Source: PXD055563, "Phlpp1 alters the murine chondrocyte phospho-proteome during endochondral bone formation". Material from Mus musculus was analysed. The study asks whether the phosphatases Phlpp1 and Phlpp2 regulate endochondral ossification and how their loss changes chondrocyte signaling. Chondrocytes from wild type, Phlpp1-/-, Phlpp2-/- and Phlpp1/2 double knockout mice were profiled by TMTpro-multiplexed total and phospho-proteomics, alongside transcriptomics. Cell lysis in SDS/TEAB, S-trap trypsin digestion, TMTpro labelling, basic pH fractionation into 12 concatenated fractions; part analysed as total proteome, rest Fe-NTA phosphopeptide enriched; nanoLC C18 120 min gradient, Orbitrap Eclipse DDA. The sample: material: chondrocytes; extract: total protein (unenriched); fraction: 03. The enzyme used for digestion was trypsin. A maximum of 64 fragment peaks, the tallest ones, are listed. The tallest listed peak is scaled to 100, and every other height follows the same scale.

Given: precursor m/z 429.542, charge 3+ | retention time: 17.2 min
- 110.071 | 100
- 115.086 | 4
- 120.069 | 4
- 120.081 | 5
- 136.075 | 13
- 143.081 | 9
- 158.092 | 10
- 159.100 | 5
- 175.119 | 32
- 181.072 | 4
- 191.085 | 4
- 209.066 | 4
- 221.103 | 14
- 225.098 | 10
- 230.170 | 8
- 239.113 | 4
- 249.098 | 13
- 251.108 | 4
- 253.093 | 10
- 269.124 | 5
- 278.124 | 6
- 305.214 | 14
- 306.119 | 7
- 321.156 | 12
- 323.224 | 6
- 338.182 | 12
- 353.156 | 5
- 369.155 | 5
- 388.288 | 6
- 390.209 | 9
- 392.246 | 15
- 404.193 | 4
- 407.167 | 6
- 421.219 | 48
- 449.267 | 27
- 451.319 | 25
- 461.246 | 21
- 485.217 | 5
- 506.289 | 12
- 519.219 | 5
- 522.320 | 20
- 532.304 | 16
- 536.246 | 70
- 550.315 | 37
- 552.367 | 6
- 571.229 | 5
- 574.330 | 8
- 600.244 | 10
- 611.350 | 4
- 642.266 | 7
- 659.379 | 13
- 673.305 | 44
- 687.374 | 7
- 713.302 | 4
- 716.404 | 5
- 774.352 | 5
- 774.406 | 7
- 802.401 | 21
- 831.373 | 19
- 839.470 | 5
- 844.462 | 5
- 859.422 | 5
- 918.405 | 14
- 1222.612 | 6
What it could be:
- [TMTpro]-SGTHN[Deamidated]M[Oxidation]YR (confidence 99%)
Theoretical neutral mass: 1285.6046 Da; Explained intensity: 70%; Cleavages seen: 7 of 7; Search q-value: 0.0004; Species: Mus musculus; Precursor neutral mass: 1285.604 Da; Residues whose order the peaks leave open: none
What each peak is: 110.071 H immonium, 136.075 Y immonium, 158.092 y1-17, 175.119 y1, 221.103 internal-TH-18, 225.098 internal-HN[Deamidated]-28, 239.113 internal-TH, 253.093 internal-HN[Deamidated], 305.214 tag ion, 321.156 y2-17, 338.182 y2, 369.155 y5(2+), 392.246 b1, 421.219 y3-64, 449.267 b2, 485.217 y3, 522.320 a3, 532.304 b3-18, 536.246 y4-64, 550.315 b3, 600.244 y4, 659.379 a4, 673.305 y5-64, 687.374 b4, 774.352 y6-64, 774.406 a5, 802.401 b5, 831.373 y7-64